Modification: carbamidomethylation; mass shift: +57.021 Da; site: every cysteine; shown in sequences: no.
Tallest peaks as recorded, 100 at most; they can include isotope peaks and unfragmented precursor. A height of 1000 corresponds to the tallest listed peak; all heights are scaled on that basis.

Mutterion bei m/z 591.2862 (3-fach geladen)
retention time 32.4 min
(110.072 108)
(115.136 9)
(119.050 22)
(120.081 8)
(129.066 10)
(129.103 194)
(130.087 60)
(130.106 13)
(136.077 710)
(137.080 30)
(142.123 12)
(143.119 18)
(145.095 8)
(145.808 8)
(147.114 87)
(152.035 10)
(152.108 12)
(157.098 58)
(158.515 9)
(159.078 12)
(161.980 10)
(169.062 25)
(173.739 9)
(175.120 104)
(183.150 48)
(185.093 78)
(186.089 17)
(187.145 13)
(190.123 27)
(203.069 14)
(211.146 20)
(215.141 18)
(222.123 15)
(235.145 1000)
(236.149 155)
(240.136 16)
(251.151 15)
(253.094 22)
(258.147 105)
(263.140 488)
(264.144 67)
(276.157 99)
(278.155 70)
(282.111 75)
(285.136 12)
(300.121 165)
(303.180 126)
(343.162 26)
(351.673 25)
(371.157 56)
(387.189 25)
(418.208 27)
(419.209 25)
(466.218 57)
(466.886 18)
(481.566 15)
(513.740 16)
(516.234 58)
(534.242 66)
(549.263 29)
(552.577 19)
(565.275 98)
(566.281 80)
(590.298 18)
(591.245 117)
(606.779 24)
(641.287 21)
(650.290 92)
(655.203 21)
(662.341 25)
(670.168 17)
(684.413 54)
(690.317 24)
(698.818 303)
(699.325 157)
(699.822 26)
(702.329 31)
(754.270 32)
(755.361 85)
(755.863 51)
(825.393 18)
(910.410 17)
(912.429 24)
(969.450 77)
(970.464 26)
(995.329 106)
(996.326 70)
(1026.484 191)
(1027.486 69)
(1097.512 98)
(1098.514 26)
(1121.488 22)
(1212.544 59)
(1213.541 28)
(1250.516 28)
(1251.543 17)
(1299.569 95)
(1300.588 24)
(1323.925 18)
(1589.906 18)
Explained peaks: 129.066 -> internal AG, 129.103 -> y(1)-H2O, 130.087 -> y(1)-NH3, 130.106 -> y(1)-H2O isotope, 136.077 -> Y immonium, 137.080 -> Y immonium isotope, 147.114 -> y(1), 157.098 -> internal PS-CO, 183.150 -> internal LP-CO, 185.093 -> internal PS, 186.089 -> internal AGG, 203.069 -> internal SD, 211.146 -> internal LP, 235.145 -> a(2), 236.149 -> a(2) isotope, 258.147 -> y(2)-H2O, 263.140 -> b(2), 264.144 -> b(2) isotope, 276.157 -> y(2), 282.111 -> internal PSD-H2O, 300.121 -> internal PSD, 371.157 -> internal PSDA, 387.189 -> y(3)-H2O, 466.218 -> y(13)+++, 513.740 -> y(9)++, 516.234 -> y(4)-H2O, 534.242 -> y(4), 549.263 -> y(10)++, 606.779 -> y(11)++, 641.287 -> y(12)-H2O++, 650.290 -> y(12)++, 662.341 -> y(5), 690.317 -> y(13)-NH3++, 698.818 -> y(13)++, 699.325 -> y(13)++ isotope, 699.822 -> y(13)++ 2nd isotope, 755.361 -> y(14)++, 755.863 -> y(14)++ isotope, 825.393 -> y(6), 912.429 -> y(7), 969.450 -> y(8), 1026.484 -> y(9), 1027.486 -> y(9) isotope, 1097.512 -> y(10), 1098.514 -> y(10) isotope, 1212.544 -> y(11), 1213.541 -> y(11) isotope, 1299.569 -> y(12)
Plausible peptides:
1. YVLPSDAGGSYKEEEK 99%
Error: +3.1 ppm
Intensity explained: 76%
Backbone bonds with an ion: 13 of 15
Protein: Zinc finger and BTB domain-containing protein 39 (ZBTB39, O15060)
Position in protein: 172-187
Protein's organism: Homo sapiens
Neutral mass: 1770.837 Da

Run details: The material is from Homo sapiens. Tandem mass spectra were obtained by HCD.